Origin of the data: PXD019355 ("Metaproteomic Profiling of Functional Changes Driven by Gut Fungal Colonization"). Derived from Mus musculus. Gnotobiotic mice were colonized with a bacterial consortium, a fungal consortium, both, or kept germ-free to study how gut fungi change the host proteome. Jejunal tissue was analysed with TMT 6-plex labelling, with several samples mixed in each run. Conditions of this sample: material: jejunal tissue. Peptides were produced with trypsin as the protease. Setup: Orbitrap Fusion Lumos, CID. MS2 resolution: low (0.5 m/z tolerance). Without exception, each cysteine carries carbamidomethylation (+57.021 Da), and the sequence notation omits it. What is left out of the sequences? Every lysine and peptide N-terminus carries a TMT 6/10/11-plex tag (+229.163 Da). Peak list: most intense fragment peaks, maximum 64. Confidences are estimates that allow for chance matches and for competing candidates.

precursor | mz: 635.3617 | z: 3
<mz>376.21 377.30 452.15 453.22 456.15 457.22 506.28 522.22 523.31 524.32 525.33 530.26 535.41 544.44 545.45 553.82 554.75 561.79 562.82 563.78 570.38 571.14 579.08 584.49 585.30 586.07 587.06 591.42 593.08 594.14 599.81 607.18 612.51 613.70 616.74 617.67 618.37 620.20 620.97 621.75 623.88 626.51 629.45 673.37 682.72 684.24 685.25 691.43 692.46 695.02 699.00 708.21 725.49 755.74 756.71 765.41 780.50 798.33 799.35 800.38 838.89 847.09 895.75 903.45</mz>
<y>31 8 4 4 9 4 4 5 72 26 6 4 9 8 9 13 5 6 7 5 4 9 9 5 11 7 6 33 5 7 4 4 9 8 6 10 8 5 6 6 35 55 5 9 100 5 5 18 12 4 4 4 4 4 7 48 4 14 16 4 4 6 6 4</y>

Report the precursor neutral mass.
1903.063 Da, found by subtracting 1.00728 from the m/z and multiplying the difference by 3.

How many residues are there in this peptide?
13 residues long.

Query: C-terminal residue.
K, lysine.

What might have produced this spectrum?
LLPMNPNDGSLFK (prob. 99%)

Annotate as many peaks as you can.
y1 376.21
y2 523.31
b2 456.15
b4 684.24
b5 798.33
b9++ 591.42
b11++ 691.43
b3-H2O 535.41
y8++ or b8-H2O++ 553.82
y1 iso1 377.30
y2 iso1 524.32

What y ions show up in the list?
y1 and y2.

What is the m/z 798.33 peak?
That's b5 at m/z 798.33, in other words the first 5 residues (LLPMN), charge 1+.